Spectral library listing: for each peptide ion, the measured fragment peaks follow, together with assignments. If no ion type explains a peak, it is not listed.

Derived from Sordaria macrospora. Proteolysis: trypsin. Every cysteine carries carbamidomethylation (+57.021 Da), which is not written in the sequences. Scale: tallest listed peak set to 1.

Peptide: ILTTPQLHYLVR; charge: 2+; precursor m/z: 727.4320
BEGIN PEAKS
110.072(0.07) = H immonium
136.076(0.10) = Y immonium
175.121(0.11) = y(1)
187.144(0.29) = internal LT-CO
199.181(0.29) = a(2)
215.139(0.14) = internal LT
226.118(0.07) = internal PQ
227.175(0.23) = b(2)
310.211(0.07) = b(3)-H2O
328.224(0.07) = b(3)
339.204(0.02) = internal PQL
411.262(0.07) = b(4)-H2O
513.298(0.27) = y(8)++
550.337(0.09) = y(4)
614.344(0.06) = y(10)++
687.396(0.16) = y(5)
800.479(0.16) = y(6)
928.537(0.10) = y(7)
1025.589(1.00) = y(8)
1126.638(0.26) = y(9)
1227.687(0.43) = y(10)
END PEAKS
Probability correct: 99%

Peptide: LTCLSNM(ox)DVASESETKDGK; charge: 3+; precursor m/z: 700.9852
BEGIN PEAKS
187.144(0.40) = a(2)
204.134(0.27) = y(2)
215.139(0.29) = b(2)
319.162(0.15) = y(3)
357.159(0.30) = b(3)-H2O
375.169(0.17) = b(3)
548.305(0.22) = y(5)
764.375(0.45) = y(7)
893.416(0.20) = y(8)
951.392(0.11) = b(8)
980.453(0.67) = y(9)
1033.468(0.14) = y(10)-H2O
1051.489(1.00) = y(10)
1150.561(0.22) = y(11)
1265.581(0.13) = y(12)
1549.702(0.20) = y(15)-CH4SO
END PEAKS
Probability correct: 99%

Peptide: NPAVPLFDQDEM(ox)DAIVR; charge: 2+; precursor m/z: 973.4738
BEGIN PEAKS
141.102(0.06) = internal PA-CO
169.097(0.09) = internal PA
175.119(0.06) = y(1)
183.149(0.07) = internal PL-CO
195.077(0.08) = b(2)-NH3
211.144(0.05) = internal PL
212.103(0.98) = b(2)
255.146(0.09) = a(3)
265.129(0.13) = b(3)-H2O
266.113(0.18) = b(3)-NH3
268.165(0.05) = internal PAV
283.140(1.00) = b(3)
354.213(0.10) = a(4)
365.181(0.16) = b(4)-NH3
382.208(0.41) = b(4)
458.308(0.13) = y(4)
849.409(0.05) = y(7)
1092.490(0.10) = y(9)
1207.537(0.03) = y(10)
1354.571(0.05) = y(11)
1355.598(0.13) = b(12)-H2O
1547.701(0.10) = y(13)-NH3
1564.737(0.42) = y(13)
END PEAKS
Probability correct: 99%

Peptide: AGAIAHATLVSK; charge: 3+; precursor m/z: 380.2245
BEGIN PEAKS
84.081(0.49) = K-NH3 immonium
86.097(0.67) = L/I immonium
101.071(0.32) = a(2)
110.072(0.23) = H immonium
129.066(0.42) = b(2)
129.102(0.74) = y(1)-H2O
130.086(0.73) = y(1)-NH3
147.113(1.00) = y(1)
157.133(0.21) = internal AI-CO
181.109(0.08) = internal AH-CO
185.129(0.06) = internal AI
209.103(0.20) = internal AH
216.134(0.15) = y(2)-H2O
234.145(0.52) = y(2)
242.150(0.19) = internal GAI
333.213(0.10) = y(3)
378.224(0.21) = y(7)++
413.742(0.17) = y(8)++
505.804(0.05) = y(10)++
521.286(0.05) = b(6)
534.314(0.18) = y(11)++
547.349(0.16) = y(5)
618.382(0.41) = y(6)
755.440(0.26) = y(7)
826.473(0.24) = y(8)
END PEAKS
Probability correct: 98%

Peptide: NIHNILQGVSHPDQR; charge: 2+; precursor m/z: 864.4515
BEGIN PEAKS
175.119(0.08) = y(1)
200.139(0.12) = a(2)
252.109(0.21) = internal HN
303.177(1.00) = y(2)
347.182(0.28) = b(3)-H2O
365.193(0.46) = b(3)
451.240(0.06) = a(4)
462.209(0.07) = b(4)-NH3
478.279(0.06) = internal IHNI
479.236(0.45) = b(4)
515.258(0.51) = y(4)
564.325(0.09) = a(5)
592.319(0.46) = b(5)
652.318(0.15) = y(5)
682.354(0.07) = y(12)++
705.404(0.23) = b(6)
739.348(0.36) = y(6)
742.373(0.07) = y(13)-NH3++
750.888(0.54) = y(13)++
833.464(0.15) = b(7)
838.419(0.14) = y(7)
855.440(0.06) = parent-H2O++
855.940(0.26) = parent-NH3++
890.488(0.08) = b(8)
895.439(0.60) = y(8)
989.554(0.14) = b(9)
1006.476(0.12) = y(9)-NH3
1023.496(0.50) = y(9)
1136.580(0.96) = y(10)
1195.631(0.10) = b(11)-H2O
1213.645(0.13) = b(11)
1249.662(0.40) = y(11)
1346.676(0.06) = y(12)-NH3
1363.710(0.69) = y(12)
1425.727(0.28) = b(13)
1500.769(0.12) = y(13)
END PEAKS
Probability correct: 99%

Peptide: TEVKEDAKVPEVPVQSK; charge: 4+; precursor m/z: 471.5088
BEGIN PEAKS
147.113(0.02) = y(1)
169.133(0.09) = internal VP-CO
197.128(0.07) = internal VP
199.107(0.07) = internal PE-CO
203.102(0.15) = a(2)
227.102(0.19) = internal PE
228.171(0.03) = internal VK
231.097(0.24) = b(2)
234.144(0.07) = y(2)
325.187(0.09) = internal PVQ
330.165(0.03) = b(3)
344.193(0.10) = y(3)-H2O
345.175(0.14) = y(3)-NH3
362.203(0.11) = y(3)
412.217(0.04) = internal PVQS
461.272(0.16) = y(4)
540.312(0.04) = y(5)-H2O
558.324(1.00) = y(5)
702.327(0.04) = b(6)
773.363(0.04) = b(7)
883.483(0.02) = y(8)
901.459(0.03) = b(8)
982.509(0.06) = b(9)-H2O
1000.526(0.11) = b(9)
1208.611(0.02) = b(11)-H2O
1226.616(0.12) = b(11)
END PEAKS
Probability correct: 99%